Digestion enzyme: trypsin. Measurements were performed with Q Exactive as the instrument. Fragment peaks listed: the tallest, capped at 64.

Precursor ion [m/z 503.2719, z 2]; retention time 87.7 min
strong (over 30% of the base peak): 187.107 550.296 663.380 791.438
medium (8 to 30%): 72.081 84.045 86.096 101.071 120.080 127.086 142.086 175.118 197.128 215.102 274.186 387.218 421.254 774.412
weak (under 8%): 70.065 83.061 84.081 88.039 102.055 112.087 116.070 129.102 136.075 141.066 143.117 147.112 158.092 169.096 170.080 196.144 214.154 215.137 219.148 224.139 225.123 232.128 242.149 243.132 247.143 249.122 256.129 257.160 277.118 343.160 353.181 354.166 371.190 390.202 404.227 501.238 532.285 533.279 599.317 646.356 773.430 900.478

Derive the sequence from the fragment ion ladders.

The precursor is at m/z 503.2719, its charge is 2+, and its neutral mass is 1004.529 Da.

Reading the y ions from the C-terminus, with water plus a proton (19.018) as the start:
y1 175.118: +156.100 = R
y2 274.186: +99.068 = V
y3 421.254: +147.068 = F
y4 550.296: +129.042 = E
y5 663.380: +113.084 = L/I
y6 791.438: +128.058 = Q
The gap from the last y ion to the whole peptide (MH+) is 214.10, which corresponds to a gap that fits D + V (order open)

Starting from a proton (1.007), the b series reads from the N-terminus:
b2 215.102: +214.095 = a gap that fits D + V (order open)
b3 343.160: +128.058 = Q

Combined: [gap 214.095]QLEFVR. These steps give only the mass of each gap. L = Leu or Ile.

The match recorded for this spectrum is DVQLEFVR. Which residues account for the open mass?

214.095: DV, 214.095 by calculation
Calculated mass 1004.529 Da; observed 1004.529 Da.

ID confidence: 99%
Interpreted peaks: 72.081 immonium V, 84.045 immonium E-18, 86.096 immonium L/I, 88.039 a_1, 101.071 immonium Q, 102.055 immonium E, 112.087 immonium R-17, 120.080 immonium F, 158.092 y_1-17, 175.118 y_1, 187.107 a_2, 214.154 internal QL-28, 215.102 b_2, 215.137 internal LE-28, 219.148 internal FV-28, 225.123 internal LE-18, 242.149 internal QL, 243.132 internal LE, 247.143 internal FV, 249.122 internal EF-28, 257.160 y_2-17, 274.186 y_2, 277.118 internal EF, 343.160 b_3, 353.181 internal QLE-18, 371.190 internal QLE, 387.218 y_6-18(2+), 390.202 internal LEF, 404.227 y_3-17, 421.254 y_3, 532.285 y_4-18, 550.296 y_4, 646.356 y_5-17, 663.380 y_5, 773.430 y_6-18, 774.412 y_6-17, 791.438 y_6